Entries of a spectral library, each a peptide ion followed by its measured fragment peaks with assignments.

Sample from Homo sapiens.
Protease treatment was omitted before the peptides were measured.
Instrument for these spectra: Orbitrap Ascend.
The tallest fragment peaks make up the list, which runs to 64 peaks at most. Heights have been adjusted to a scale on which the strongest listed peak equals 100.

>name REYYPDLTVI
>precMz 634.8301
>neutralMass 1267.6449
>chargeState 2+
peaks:
111.84:2.2
116.76:2.2
120.08:3.5
132.10:3.7 = y_1
133.09:10.1
136.08:6.6 = immonium Y
142.10:2.4
158.42:2.6
173.13:9.2 = internal-TV-CO
175.09:2.6
177.11:3.1
201.12:3.6 = internal-TV
213.09:4.4 = internal-PD
216.11:3.7
231.17:7.8 = y_2
287.15:3.4
293.71:3.0
375.20:4.1
409.21:4.3
449.21:3.3 = b_3
485.74:3.1
612.28:20.9 = b_4
625.83:4.1 = prec-H2O++
708.02:3.5
824.36:31.9 = b_6
901.96:3.7
937.44:13.8 = b_7
948.80:4.3
994.47:4.4
1020.48:100.0 = b_8-H2O
1038.49:29.5 = b_8
1138.57:5.6
1169.61:7.1
1233.93:4.4
Reliability: very high, 99%

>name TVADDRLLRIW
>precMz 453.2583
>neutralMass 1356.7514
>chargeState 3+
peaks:
129.10:1.5
137.06:1.1
147.08:1.0
159.09:1.0 = immonium W
173.13:29.9 = a_2
184.07:1.5
201.12:2.2 = b_2
205.10:1.1 = y_1
238.14:26.0
239.15:2.4
253.12:1.1
255.21:1.8
267.24:1.9
327.71:1.3
353.18:1.1
371.19:1.0
375.13:2.7
399.16:1.4
399.22:1.0
417.17:3.3
435.11:1.2
435.15:2.8
435.18:4.0
435.33:1.2
563.33:1.2
587.37:1.1 = y_4
676.41:1.3
700.45:2.5 = y_5
763.34:1.0
785.50:5.6
823.44:2.0
840.47:3.5
856.55:10.7 = y_6
858.48:2.2
936.53:1.9
971.58:59.5 = y_7
1086.61:6.4 = y_8
1157.64:100.0 = y_9
1256.71:15.0 = y_10
Reliability: very high, 99%

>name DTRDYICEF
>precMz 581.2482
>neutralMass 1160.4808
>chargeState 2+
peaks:
110.07:4.7
120.08:52.6 = immonium F
129.10:7.4
130.07:5.9
132.08:5.2
136.08:19.2 = immonium Y
143.07:6.4
146.06:4.6
159.09:21.4
166.09:39.6 = y_1
182.08:5.7
184.07:4.1
187.11:4.1
188.07:100.0
201.12:48.5
203.08:5.6
205.06:5.7
205.10:47.0
205.11:4.3
215.14:7.2
217.08:13.0 = b_2
229.12:9.2
231.11:7.1
233.06:9.7
233.17:5.8
245.08:7.2
246.12:6.0
249.12:3.8
249.16:4.0
265.16:9.6
274.05:4.0
274.12:9.3
277.12:22.1 = y_2-H2O
287.45:4.0
292.13:68.6
293.11:5.2
358.16:4.7
483.24:6.4
488.21:5.7 = b_4
510.23:7.8
519.23:5.1
543.23:11.1
572.22:5.5
624.27:14.9
642.30:11.2
651.27:16.2 = b_5
736.36:10.4 = a_6
739.45:9.5
743.35:10.0
752.34:7.2
764.36:43.0 = b_6
771.34:43.9
823.37:6.4
842.42:13.3
853.39:8.3
867.37:56.3 = b_7
870.41:68.4
881.38:12.9
883.33:9.8
933.43:19.1
939.44:21.6
957.45:41.9
968.41:14.5 = a_8
996.41:66.9 = b_8
Reliability: very high, 99%